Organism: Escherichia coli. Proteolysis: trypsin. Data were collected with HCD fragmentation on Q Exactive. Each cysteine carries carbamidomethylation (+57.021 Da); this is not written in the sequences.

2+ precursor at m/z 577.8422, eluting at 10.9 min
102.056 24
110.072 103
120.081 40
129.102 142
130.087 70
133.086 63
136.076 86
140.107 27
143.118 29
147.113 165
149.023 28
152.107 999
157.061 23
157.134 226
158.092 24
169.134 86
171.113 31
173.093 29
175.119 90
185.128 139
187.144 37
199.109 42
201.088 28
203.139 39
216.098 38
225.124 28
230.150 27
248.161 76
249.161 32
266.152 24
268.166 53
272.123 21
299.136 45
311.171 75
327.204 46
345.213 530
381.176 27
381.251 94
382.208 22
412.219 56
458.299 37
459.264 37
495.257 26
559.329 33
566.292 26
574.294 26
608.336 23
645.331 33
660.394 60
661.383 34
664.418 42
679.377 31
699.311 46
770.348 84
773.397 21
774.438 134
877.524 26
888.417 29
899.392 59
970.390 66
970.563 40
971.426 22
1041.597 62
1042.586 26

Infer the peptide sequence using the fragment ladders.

Precursor at m/z 577.8422 and 2+, hence neutral mass 1153.670 Da.

y fragments, read from the C-terminus, starting with one water and one proton (19.018):
y1 147.113: +128.095 = K
y2 248.161: +101.048 = T
y3 345.213: +97.052 = P
y4 458.299: +113.086 = L/I
y6 660.394: +202.095 = a gap consistent with A + M, or T + T
y7 774.438: +114.044 = N
y? 970.563: +196.125 = a gap consistent with P + V
y? 1041.597: +71.034 = A
Last y ion to MH+: 113.08 = L/I

From a start of one proton (1.007), the b ions read from the N-terminal end:
b2 185.128: +184.121 = a gap consistent with A + L/I
b? 381.251: +196.123 = a gap consistent with P + V

Reading, N- to C-terminus: LA[gap 196.123]N[gap 202.095]LPTK (unresolved stretches are given as masses). Leu and Ile weigh the same, so both are written L.

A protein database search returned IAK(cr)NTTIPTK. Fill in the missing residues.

The gap of 196.123 is K(cr), calculated 196.121.
The gap of 202.095 is TT, calculated 202.095.
Its calculated mass is 1153.671 Da, and the precursor gives 1153.670.

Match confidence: probable
Peak assignments: y1 (147.113), y2 (248.161), y3 (345.213), y4 (458.299), y6 (660.394), y7 (774.438), y8 (970.563), y9 (1041.597), b2 (185.128), b3 (381.251), y1-18 (129.102), y1-17 (130.087), y2-18 (230.150), y3-18 (327.204), b6-18 (679.377), a2 (157.134), int AK(cr)N (382.208), int K(cr)NT (412.219)